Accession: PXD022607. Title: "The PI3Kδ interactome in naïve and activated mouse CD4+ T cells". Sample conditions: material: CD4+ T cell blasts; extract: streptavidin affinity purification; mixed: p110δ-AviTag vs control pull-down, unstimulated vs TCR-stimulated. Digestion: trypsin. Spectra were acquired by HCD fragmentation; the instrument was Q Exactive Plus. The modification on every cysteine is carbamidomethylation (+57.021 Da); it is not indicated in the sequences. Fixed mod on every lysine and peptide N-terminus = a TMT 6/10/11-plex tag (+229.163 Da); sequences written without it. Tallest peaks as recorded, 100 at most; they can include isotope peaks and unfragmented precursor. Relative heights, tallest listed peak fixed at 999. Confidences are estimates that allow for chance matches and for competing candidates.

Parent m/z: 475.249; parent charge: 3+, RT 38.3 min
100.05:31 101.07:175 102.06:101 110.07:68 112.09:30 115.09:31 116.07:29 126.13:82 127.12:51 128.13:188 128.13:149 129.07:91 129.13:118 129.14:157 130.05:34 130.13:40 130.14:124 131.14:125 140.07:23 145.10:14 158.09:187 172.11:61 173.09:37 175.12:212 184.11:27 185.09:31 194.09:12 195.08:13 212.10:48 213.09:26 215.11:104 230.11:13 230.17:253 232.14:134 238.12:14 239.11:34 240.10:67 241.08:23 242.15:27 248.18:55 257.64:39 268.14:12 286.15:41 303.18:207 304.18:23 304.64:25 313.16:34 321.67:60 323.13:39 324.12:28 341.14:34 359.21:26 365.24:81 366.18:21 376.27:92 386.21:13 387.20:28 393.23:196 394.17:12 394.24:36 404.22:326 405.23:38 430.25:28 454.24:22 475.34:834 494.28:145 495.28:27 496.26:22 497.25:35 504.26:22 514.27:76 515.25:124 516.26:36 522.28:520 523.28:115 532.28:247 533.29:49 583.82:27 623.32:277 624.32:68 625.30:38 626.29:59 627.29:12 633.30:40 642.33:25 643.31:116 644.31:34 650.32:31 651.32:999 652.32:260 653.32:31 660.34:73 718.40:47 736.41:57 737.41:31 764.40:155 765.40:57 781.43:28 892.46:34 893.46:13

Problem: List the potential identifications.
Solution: YEELQQTAGR (prob. 99%)

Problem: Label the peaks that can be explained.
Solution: b3 651.32 | b2 522.28 | y4 404.22 | a3 623.32 | b3 isotope 652.32 | tag ion 230.17 | y5 532.28 | y1 175.12 | y3 303.18 | b1 393.23 | reporter 128.13 | y1-NH3 158.09 | Q immonium 101.07 | reporter 129.14 | b4 764.40 | reporter 128.13 | a2 494.28 | y2 232.14 | reporter 131.14 | y5-NH3 515.25 | reporter 130.14 | reporter 129.13 | y6-NH3 643.31 | b2 isotope 523.28 | y2-NH3 215.11 | E immonium 102.06 | int. AG 129.07 | reporter 126.13 | a1 365.24 | y5-H2O 514.27 | y6 660.34 | a3 isotope 624.32 | y6-H2O++ 321.67 | a4 736.41 | b4 isotope 765.40 | reporter 127.12 | y5 isotope 533.29 | int. QT-H2O 212.10 | y3-NH3 286.15 | reporter 130.13 | b3-H2O 633.30 | y5-H2O++ 257.64 | y4 isotope 405.23 | int. TA 173.09 | y5-NH3 isotope 516.26 | b1 isotope 394.24 | b5 892.46 | y6-NH3 isotope 644.31 | a4 isotope 737.41 | b3 2nd isotope 653.32 | R-NH3 immonium 112.09 | y4-NH3 387.20 | int. LQ 242.15 | a2 isotope 495.28 | y6-H2O 642.33 | y3 isotope 304.18 | b2-H2O 504.26 | int. TA-CO 145.10 | y4-H2O 386.21 | int. QT 230.11 | b5 isotope 893.46

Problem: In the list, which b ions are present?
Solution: b1, b2, b3, b4 and b5.